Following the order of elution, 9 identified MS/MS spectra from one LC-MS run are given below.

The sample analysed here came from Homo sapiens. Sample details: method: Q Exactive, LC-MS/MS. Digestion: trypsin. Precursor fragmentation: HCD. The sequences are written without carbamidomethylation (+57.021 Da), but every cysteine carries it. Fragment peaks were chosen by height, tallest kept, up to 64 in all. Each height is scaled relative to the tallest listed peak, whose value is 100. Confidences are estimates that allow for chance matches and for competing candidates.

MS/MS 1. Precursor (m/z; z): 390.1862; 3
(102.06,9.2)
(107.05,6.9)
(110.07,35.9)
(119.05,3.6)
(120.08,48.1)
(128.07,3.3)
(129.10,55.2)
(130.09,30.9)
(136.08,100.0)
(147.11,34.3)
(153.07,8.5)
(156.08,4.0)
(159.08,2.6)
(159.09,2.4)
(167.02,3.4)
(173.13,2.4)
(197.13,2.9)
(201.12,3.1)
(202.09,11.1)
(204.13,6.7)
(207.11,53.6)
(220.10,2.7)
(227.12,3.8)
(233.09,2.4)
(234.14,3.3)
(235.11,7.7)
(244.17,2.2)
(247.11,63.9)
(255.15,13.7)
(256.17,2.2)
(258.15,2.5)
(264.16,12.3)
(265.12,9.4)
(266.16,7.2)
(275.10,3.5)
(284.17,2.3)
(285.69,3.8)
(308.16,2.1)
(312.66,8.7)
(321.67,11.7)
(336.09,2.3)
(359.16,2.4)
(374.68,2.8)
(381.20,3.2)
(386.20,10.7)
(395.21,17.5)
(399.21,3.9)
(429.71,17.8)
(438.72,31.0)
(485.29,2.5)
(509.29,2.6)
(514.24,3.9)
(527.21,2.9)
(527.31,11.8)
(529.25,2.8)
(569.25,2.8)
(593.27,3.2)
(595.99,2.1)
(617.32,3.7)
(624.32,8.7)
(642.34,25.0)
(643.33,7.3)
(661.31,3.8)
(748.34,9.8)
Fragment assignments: 147.11 [y1 +K], 284.17 [y2 +H], 527.31 [y4 +SR], 264.16 [y4++], 642.34 [y5 +D], 321.67 [y5++], 395.21 [y6++ +F], 438.72 [y7++ +S], 527.21 [b4], 129.10 [y1-H2O], 130.09 [y1-NH3], 266.16 [y2-H2O], 509.29 [y4-H2O], 255.15 [y4-H2O++], 624.32 [y5-H2O], 312.66 [y5-H2O++], 386.20 [y6-H2O++], 429.71 [y7-H2O++], 275.10 [b2-H2O], 102.06 [a1], 265.12 [a2], 207.11 [internal SF-CO], 235.11 [internal SF], 381.20 [internal SRH], 110.07 [imm H], 120.08 [imm F], 136.08 [imm Y]
Assignment: EYSFDSRHK
Estimated probability: 99%
Share of listed intensity explained: 74%
Bonds covered: 6 of 8
Protein match: Clustered mitochondria protein homolog (CLUH, O75153)
Location: 945-953
Neutral mass: 1167.537 Da
Residues the ladder does not order: E1-Y2, S6-R7

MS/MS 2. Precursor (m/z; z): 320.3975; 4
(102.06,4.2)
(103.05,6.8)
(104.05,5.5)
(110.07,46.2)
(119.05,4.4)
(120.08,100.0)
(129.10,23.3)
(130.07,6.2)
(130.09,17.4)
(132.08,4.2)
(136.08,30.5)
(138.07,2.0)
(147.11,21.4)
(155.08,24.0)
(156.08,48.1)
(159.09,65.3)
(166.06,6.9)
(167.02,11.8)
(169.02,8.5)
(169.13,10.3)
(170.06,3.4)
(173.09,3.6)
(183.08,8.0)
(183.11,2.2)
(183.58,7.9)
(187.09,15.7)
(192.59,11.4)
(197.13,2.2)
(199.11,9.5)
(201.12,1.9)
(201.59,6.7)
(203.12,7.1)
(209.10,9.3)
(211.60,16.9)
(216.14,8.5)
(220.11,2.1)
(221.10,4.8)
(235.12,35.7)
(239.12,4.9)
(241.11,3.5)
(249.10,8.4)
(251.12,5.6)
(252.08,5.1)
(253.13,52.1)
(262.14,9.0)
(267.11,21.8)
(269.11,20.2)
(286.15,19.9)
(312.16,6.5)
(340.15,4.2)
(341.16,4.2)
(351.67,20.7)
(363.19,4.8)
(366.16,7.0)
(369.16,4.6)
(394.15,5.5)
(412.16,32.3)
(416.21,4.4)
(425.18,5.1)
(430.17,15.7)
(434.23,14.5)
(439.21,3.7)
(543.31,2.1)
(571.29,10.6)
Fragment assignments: 147.11 [y1 +K], 262.14 [y2 +D], 363.19 [y3 +T], 434.23 [y4 +A], 571.29 [y5 +H], 286.15 [y5++], 351.67 [y6++ +M], 267.11 [b2 +HE], 430.17 [b3 +Y], 129.10 [y1-H2O], 130.09 [y1-NH3], 173.09 [y3-H2O++], 416.21 [y4-H2O], 209.10 [y4-NH3++], 249.10 [b2-H2O], 412.16 [b3-H2O], 239.12 [a2], 241.11 [internal MH-CO], 269.11 [internal MH], 340.15 [internal MHA], 102.06 [imm E], 104.05 [imm M], 110.07 [imm H], 120.08 [imm F], 136.08 [imm Y]
Assignment: HEYFMHATDK
Estimated probability: 99%
Share of listed intensity explained: 51%
Bonds covered: 8 of 9
Protein match: Dystroglycan 1 (DAG1, Q14118)
Location: 573-582
Neutral mass: 1277.561 Da
Residues the ladder does not order: H1-E2

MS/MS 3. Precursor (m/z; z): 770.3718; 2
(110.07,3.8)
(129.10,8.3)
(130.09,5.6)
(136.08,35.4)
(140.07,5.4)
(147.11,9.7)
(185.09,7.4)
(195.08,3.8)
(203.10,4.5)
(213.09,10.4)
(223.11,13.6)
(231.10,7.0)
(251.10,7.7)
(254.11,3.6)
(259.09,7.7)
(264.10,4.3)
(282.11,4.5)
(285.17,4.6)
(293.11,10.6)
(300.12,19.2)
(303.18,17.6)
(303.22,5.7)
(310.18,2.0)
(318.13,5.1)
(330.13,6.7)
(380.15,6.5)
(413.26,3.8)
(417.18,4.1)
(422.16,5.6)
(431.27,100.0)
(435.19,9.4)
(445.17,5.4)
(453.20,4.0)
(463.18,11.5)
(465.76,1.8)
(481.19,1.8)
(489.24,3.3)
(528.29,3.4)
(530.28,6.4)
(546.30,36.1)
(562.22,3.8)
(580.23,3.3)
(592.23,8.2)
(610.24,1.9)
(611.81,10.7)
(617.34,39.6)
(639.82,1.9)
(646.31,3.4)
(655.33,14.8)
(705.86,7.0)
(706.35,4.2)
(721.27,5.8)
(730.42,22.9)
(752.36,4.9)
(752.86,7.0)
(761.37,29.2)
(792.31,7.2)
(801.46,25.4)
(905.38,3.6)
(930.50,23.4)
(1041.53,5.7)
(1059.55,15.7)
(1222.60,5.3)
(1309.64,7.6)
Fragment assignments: 147.11 [y1 +K], 303.22 [y2 +R], 431.27 [y3 +Q], 546.30 [y4 +N[Deamidated]], 617.34 [y5 +A], 730.42 [y6 +L], 801.46 [y7 +A], 930.50 [y8 +E], 465.76 [y8++], 1059.55 [y9 +E], 530.28 [y9++], 1222.60 [y10 +Y], 611.81 [y10++], 1309.64 [y11 +S], 655.33 [y11++], 231.10 [b2 +ET], 318.13 [b3 +S], 481.19 [b4 +Y], 610.24 [b5 +E], 129.10 [y1-H2O], 130.09 [y1-NH3], 413.26 [y3-H2O], 528.29 [y4-H2O], 1041.53 [y9-H2O], 213.09 [b2-H2O], 300.12 [b3-H2O], 463.18 [b4-H2O], 592.23 [b5-H2O], 721.27 [b6-H2O], 792.31 [b7-H2O], 203.10 [a2], 453.20 [a4], 761.37 [prec-H2O++], 223.11 [internal SY-CO], 251.10 [internal SY], 259.09 [internal EE], 285.17 [internal QR], 293.11 [internal YE], 330.13 [internal EEA], 380.15 [internal SYE], 422.16 [internal YEE], 136.08 [imm Y]
Assignment: ETSYEEALAN[Deamidated]QRK
Estimated probability: 99%
Share of listed intensity explained: 83%
Bonds covered: 11 of 12
Protein match: Ribosome-binding protein 1 (RRBP1, Q9P2E9)
Location: 35-47
Neutral mass: 1538.729 Da
Residues the ladder does not order: E1-T2

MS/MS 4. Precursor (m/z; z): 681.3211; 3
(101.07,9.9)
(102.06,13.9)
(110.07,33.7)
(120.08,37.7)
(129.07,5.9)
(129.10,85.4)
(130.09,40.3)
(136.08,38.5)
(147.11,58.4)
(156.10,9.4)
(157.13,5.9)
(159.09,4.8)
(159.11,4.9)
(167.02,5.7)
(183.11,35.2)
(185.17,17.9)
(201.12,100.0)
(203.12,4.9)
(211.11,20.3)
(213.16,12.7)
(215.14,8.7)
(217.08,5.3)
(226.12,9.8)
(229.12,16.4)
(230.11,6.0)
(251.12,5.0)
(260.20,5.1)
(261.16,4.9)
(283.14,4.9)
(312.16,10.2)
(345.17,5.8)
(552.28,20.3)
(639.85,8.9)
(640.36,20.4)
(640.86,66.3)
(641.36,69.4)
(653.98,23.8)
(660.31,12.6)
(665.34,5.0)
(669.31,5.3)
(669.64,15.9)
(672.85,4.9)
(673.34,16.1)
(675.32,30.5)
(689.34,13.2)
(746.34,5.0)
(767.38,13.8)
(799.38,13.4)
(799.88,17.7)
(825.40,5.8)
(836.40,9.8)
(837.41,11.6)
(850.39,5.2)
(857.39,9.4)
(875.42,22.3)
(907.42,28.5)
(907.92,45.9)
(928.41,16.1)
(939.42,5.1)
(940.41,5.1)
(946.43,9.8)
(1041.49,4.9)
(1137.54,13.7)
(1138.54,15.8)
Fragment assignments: 147.11 [y1 +K], 261.16 [y2 +N], 552.28 [y5 +SFG], 689.34 [y6 +H], 345.17 [y6++], 836.40 [y7 +F], 799.38 [y14++], 907.42 [y16++ +TD], 229.12 [b2 +EV], 946.43 [b9], 129.10 [y1-H2O], 130.09 [y1-NH3], 669.31 [y12-NH3++], 767.38 [y14-CH4SO++], 875.42 [y16-CH4SO++], 211.11 [b2-H2O], 312.16 [b3-H2O], 928.41 [b9-H2O], 1041.49 [b10-H2O], 939.42 [b17-H2O++], 102.06 [a1], 201.12 [a2], 675.32 [prec-H2O+++], 217.08 [internal TD], 110.07 [imm H], 120.08 [imm F], 799.88 [y14++ iso1], 907.92 [y16++ iso1]
Assignment: EVTDSRSGNIM[Oxidation]FHSFGNK
Estimated probability: 90%
Share of listed intensity explained: 57%
Bonds covered: 8 of 17
Protein match: Acetyl-CoA carboxylase 2 (ACACB, O00763)
Location: 1666-1683
Neutral mass: 2040.941 Da
Residues the ladder does not order: E1-V2, T3-D4, S5-N9, I10-M11, S14-G16

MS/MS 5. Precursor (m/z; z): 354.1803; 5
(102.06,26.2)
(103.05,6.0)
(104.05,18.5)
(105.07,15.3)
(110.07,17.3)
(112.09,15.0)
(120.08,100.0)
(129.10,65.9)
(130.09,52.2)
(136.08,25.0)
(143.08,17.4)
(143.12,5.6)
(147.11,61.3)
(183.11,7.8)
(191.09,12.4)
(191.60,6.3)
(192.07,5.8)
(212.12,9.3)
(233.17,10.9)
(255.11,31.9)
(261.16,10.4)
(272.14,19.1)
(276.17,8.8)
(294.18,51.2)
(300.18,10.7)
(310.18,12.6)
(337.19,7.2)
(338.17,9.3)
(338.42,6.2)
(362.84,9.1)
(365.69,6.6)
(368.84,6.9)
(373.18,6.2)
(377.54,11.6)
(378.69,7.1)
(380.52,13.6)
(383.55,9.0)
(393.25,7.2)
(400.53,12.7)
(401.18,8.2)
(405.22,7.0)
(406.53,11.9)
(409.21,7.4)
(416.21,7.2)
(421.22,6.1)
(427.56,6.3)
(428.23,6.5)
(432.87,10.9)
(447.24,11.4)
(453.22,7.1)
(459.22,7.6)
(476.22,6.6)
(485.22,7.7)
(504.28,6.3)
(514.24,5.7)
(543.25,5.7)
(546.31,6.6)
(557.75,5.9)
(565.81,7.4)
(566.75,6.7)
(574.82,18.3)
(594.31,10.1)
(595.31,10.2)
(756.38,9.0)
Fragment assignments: 147.11 [y1 +K], 294.18 [y2 +F], 393.25 [y3 +V], 546.31 [y8++], 574.82 [y9++ +G], 383.55 [y9+++], 272.14 [b2 +DR], 401.18 [b3 +E], 485.22 [b8++], 566.75 [b9++ +Y], 129.10 [y1-H2O], 130.09 [y1-NH3], 276.17 [y2-H2O], 504.28 [y4-H2O], 565.81 [y9-H2O++], 255.11 [b2-NH3], 476.22 [b8-H2O++], 557.75 [b9-H2O++], 373.18 [a3], 102.06 [imm E], 104.05 [imm M], 110.07 [imm H], 112.09 [imm R-NH3], 120.08 [imm F], 136.08 [imm Y]
Assignment: DRESMGHRYIEVFK
Estimated probability: 99%
Share of listed intensity explained: 63%
Bonds covered: 9 of 13
Protein match: Heterogeneous nuclear ribonucleoprotein F (HNRNPF, P52597)
Location: 74-87
Neutral mass: 1765.865 Da
Residues the ladder does not order: D1-R2, S4-M5, H7-R8, I10-E11

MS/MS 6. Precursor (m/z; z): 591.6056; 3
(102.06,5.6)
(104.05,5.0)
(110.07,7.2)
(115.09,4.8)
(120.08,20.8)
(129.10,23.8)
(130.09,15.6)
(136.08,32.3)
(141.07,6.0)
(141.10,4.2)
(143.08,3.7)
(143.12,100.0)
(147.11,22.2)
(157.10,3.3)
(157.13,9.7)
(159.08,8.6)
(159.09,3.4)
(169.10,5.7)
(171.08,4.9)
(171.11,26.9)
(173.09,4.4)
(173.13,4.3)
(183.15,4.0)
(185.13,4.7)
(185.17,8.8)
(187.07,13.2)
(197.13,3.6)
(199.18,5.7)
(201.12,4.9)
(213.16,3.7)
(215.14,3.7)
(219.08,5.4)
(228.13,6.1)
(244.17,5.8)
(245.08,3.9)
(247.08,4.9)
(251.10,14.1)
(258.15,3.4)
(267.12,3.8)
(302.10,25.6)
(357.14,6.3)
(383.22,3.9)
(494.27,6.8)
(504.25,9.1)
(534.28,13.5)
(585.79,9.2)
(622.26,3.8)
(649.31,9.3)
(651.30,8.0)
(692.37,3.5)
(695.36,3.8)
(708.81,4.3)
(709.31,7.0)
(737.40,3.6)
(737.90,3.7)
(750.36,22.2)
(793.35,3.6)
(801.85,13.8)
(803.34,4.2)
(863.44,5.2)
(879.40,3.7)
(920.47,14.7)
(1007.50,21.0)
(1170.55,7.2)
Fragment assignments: 147.11 [y1 +K], 534.28 [y4 +CAR], 649.31 [y5 +D], 750.36 [y6 +T], 863.44 [y7 +I], 920.47 [y8 +G], 1007.50 [y9 +S], 504.25 [y9++], 1170.55 [y10 +Y], 585.79 [y10++], 651.30 [y11++ +M], 801.85 [y14++ +GED], 171.11 [b2 +GL], 228.13 [b3 +G], 129.10 [y1-H2O], 130.09 [y1-NH3], 143.12 [a2], 159.08 [internal GE-CO], 187.07 [internal GE], 197.13 [internal IT-H2O], 215.14 [internal IT], 219.08 [internal DM-CO], 245.08 [internal ED], 247.08 [internal DM], 251.10 [internal YS], 258.15 [internal SGI], 302.10 [internal GED], 102.06 [imm E], 104.05 [imm M], 136.08 [imm Y]
Assignment: GLGEDMYSGITDCARK
Estimated probability: 99%
Share of listed intensity explained: 72%
Bonds covered: 11 of 15
Protein match: Mitochondrial glutamate carrier 2 (SLC25A18, Q9H1K4)
Location: 255-270
Neutral mass: 1771.795 Da
Residues the ladder does not order: G1-L2, E4-D5, C13-R15

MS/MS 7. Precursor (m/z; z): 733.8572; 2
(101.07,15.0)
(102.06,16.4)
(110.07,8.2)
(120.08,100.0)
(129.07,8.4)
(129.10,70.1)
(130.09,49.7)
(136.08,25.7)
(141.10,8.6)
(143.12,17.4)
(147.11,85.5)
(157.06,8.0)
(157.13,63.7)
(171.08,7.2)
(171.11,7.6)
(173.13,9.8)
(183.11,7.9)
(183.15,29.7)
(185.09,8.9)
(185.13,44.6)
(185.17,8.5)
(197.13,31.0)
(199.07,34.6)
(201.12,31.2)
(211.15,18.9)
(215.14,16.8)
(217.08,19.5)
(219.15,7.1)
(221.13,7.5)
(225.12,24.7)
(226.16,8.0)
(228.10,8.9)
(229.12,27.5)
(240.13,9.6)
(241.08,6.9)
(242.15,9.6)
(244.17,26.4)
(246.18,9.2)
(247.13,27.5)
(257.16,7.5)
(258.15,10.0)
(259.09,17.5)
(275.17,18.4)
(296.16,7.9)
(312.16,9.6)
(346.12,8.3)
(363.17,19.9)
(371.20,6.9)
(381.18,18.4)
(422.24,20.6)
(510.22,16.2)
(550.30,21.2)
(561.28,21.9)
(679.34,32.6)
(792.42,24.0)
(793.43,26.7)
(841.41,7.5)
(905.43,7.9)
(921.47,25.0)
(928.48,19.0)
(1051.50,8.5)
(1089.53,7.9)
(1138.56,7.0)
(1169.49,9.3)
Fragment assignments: 147.11 [y1 +K], 275.17 [y2 +Q], 422.24 [y3 +F], 550.30 [y4 +Q], 679.34 [y5 +E], 792.42 [y6 +L], 921.47 [y7 +E], 129.10 [y1-H2O], 130.09 [y1-NH3], 257.16 [y2-H2O], 258.15 [y2-NH3], 225.12 [b2-H2O], 312.16 [b3-H2O], 102.06 [a1], 215.14 [a2], 346.12 [internal SEE], 101.07 [imm Q], 120.08 [imm F]
Assignment: Q[Deamidated]LSSEELEQFQK
Estimated probability: 95%
Share of listed intensity explained: 43%
Bonds covered: 7 of 11
Protein match: Isoleucine--tRNA ligase, cytoplasmic (IARS1, P41252)
Location: 918-929
Neutral mass: 1465.700 Da
Residues the ladder does not order: Q1-E5

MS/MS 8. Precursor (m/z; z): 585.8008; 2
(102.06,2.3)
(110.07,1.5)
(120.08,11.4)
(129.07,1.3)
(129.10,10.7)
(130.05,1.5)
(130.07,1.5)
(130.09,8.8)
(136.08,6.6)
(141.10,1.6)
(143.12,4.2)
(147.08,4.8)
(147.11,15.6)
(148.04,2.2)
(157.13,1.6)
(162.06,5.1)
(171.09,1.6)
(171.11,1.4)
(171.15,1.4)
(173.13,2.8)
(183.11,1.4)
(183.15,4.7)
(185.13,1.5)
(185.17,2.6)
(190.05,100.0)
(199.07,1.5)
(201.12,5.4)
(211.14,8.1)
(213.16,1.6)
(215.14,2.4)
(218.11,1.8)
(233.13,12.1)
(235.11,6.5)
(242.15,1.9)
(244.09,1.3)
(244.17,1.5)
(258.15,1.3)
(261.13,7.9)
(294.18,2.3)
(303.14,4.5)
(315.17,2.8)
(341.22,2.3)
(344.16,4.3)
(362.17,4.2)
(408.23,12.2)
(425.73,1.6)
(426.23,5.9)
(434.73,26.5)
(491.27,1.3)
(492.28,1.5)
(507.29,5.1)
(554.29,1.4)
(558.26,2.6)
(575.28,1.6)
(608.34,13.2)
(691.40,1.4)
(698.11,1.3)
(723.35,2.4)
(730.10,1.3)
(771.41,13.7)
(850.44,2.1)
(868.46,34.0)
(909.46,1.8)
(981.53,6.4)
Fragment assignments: 147.11 [y1 +K], 294.18 [y2 +F], 408.23 [y3 +N], 507.29 [y4 +V], 608.34 [y5 +T], 771.41 [y6 +Y], 868.46 [y7 +P], 434.73 [y7++], 981.53 [y8 +L], 491.27 [y8++], 190.05 [b1 +[Acetyl]-M[Oxidation]], 303.14 [b2 +L], 129.10 [y1-H2O], 130.09 [y1-NH3], 850.44 [y7-H2O], 425.73 [y7-H2O++], 162.06 [a1], 173.13 [internal TV-CO], 183.11 [internal TV-H2O], 183.15 [internal LP-CO], 201.12 [internal TV], 211.14 [internal LP], 233.13 [internal PY-CO], 261.13 [internal PY], 315.17 [internal TVN], 344.16 [internal PYT-H2O], 362.17 [internal PYT], 120.08 [imm F], 136.08 [imm Y]
Assignment: [Acetyl]-M[Oxidation]LPYTVNFK
Estimated probability: 99%
Share of listed intensity explained: 82%
Bonds covered: 8 of 8
Protein match: WD repeat-containing protein 11 (WDR11, Q9BZH6)
Location: 1-9
Neutral mass: 1169.587 Da
Residues the ladder does not order: none

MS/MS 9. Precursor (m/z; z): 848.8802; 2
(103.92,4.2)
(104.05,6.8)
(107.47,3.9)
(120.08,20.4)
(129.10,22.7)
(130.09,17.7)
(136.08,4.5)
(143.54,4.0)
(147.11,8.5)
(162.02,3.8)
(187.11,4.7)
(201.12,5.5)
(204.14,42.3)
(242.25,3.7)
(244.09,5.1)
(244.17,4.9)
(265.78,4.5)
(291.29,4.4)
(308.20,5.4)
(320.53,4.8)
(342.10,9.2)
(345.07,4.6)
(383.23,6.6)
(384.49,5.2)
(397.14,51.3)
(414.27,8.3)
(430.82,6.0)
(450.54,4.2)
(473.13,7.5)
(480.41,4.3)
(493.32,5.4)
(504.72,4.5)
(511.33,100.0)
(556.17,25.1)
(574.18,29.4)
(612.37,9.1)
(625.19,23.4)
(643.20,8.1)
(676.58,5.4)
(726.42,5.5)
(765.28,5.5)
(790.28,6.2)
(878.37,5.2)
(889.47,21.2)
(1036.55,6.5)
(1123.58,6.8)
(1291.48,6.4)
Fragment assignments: 147.11 [y1 +K], 204.14 [y2 +G], 414.27 [y4 +PL], 511.33 [y5 +P], 612.37 [y6 +T], 726.42 [y7 +N], 889.47 [y8 +Y], 1036.55 [y9 +F], 1123.58 [y10 +S], 342.10 [b3 +[Gln->pyro-Glu]-QDD], 473.13 [b4 +M], 574.18 [b5 +T], 129.10 [y1-H2O], 130.09 [y1-NH3], 187.11 [y2-NH3], 556.17 [b5-H2O], 643.20 [b6-H2O], 790.28 [b7-H2O], 308.20 [internal PPL], 104.05 [imm M], 120.08 [imm F], 136.08 [imm Y]
Assignment: [Gln->pyro-Glu]-QDDMTSFYNTPPLGK
Estimated probability: 90%
Share of listed intensity explained: 67%
Bonds covered: 11 of 14
Protein match: Phosphorylase b kinase regulatory subunit beta (PHKB, Q93100)
Location: 1048-1062
Neutral mass: 1695.746 Da
Residues the ladder does not order: Q1-D3, P12-L13